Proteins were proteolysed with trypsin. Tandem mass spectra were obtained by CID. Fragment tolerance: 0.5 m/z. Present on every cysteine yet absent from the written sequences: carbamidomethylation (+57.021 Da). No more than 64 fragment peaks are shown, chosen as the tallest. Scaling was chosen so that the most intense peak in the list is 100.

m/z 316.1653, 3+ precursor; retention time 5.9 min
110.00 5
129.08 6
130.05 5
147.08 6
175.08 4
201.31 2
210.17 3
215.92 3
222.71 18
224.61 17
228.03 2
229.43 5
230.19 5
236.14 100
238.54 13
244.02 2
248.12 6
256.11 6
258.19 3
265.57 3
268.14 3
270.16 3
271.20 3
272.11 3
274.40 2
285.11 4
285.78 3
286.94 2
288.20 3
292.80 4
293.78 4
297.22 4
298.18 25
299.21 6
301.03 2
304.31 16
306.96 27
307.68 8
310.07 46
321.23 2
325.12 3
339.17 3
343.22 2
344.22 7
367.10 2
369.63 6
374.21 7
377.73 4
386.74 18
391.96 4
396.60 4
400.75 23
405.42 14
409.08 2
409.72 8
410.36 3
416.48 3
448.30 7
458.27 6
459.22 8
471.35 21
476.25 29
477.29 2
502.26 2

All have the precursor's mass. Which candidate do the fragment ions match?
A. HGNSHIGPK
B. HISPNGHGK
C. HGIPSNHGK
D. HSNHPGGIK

(D)

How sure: secure
Annotation: 147.08 (y1), 236.14 (y5²⁺), 238.54 (b4²⁺), 310.07 (p-H2O³⁺), 339.17 (b3), 374.21 (y4), 400.75 (b8²⁺), 405.42 (y8²⁺), 471.35 (y5), 476.25 (b4), 477.29 (b4+i)